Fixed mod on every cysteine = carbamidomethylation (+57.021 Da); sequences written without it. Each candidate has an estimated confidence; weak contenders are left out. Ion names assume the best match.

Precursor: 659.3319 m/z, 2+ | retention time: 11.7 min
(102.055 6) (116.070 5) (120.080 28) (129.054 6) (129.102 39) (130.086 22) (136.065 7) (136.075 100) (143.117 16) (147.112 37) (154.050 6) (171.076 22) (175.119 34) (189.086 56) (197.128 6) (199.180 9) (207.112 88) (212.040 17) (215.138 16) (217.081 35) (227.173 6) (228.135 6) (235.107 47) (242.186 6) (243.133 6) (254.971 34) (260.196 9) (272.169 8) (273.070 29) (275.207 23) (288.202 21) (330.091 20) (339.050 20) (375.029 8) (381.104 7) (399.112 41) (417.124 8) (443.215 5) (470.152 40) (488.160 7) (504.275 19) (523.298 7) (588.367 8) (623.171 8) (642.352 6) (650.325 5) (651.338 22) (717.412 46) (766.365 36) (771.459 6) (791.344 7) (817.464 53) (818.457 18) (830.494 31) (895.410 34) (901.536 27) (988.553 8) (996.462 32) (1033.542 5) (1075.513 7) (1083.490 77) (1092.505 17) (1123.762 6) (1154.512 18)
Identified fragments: [(147.112, "y1"), (275.207, "y2"), (588.367, "y5"), (717.412, "y6"), (830.494, "y7"), (901.536, "y8"), (988.553, "y9"), (523.298, "y10²⁺"), (273.070, "b2"), (330.091, "b3"), (417.124, "b4"), (488.160, "b5"), (129.102, "y1-H2O"), (130.086, "y1-NH3"), (399.112, "b4-H2O"), (470.152, "b5-H2O"), (1154.512, "b11-NH3"), (650.325, "precursor-H2O²⁺"), (443.215, "internal IEAE"), (102.055, "immonium E")]
Possible identities:
1. [Formyl]-EDGSAIEAEIKK (high, 85%)
Modified residues: formylation on the N-terminus | Chemical formula: C55H92N14O23 | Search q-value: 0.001 | From protein: Heat shock 70 kDa protein, mitochondrial (mhsp70, Q8I0H7) | Organism: Dictyostelium discoideum

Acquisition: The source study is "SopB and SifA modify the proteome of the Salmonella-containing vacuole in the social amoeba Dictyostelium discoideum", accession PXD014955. Species in the dataset: Dictyostelium discoideum and Salmonella enterica subsp. enterica serovar Typhimurium str. 14028S. The study asks how the Salmonella Typhimurium effectors SopB and SifA remodel the Salmonella-containing vacuole in the amoeba Dictyostelium discoideum. Fractions enriched in the vacuoles were isolated from amoebae infected with wild-type, sopB or sifA bacteria and analysed by gel-fractionated shotgun proteomics. Conditions of this sample: fraction: gel slice 4. Peptides were generated by digestion with trypsin. Data were collected with HCD fragmentation on Q Exactive.